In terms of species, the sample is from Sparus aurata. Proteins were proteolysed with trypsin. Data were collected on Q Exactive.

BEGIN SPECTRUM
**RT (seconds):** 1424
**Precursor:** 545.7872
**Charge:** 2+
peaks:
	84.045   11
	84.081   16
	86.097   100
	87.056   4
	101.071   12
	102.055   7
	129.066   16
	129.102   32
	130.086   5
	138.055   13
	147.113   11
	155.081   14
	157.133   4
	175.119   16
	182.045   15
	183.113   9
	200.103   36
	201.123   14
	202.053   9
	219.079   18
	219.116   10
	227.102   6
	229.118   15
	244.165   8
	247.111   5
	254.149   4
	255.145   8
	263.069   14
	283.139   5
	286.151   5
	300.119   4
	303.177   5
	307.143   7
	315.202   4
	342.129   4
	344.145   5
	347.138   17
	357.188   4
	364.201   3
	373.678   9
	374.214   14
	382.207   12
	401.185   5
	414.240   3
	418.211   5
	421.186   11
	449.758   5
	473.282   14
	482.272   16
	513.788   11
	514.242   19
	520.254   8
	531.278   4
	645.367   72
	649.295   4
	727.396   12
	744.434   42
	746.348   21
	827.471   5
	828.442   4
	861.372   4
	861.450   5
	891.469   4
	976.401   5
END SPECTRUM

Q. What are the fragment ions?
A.
m/z 175.119: y1+ +R
m/z 303.177: y2+ +Q
m/z 374.214: y3+ +A
m/z 473.282: y4+ +V
m/z 645.367: y6+ +TA
m/z 744.434: y7+ +V
m/z 891.469: y8+ +M[Oxidation]
m/z 129.066: b2+ +GA
m/z 200.103: b3+ +A
m/z 347.138: b4+ +M[Oxidation]
m/z 286.151: y2-NH3+
m/z 357.188: y3-NH3+
m/z 827.471: y8-CH4SO+
m/z 283.139: b4-CH4SO+
m/z 382.207: b5-CH4SO+
m/z 101.071: a2+
m/z 513.788: parent-CH4SO++
m/z 84.045: imm Q-NH3

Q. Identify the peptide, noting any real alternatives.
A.
* GAAM[Oxidation]VTAVAQR 99%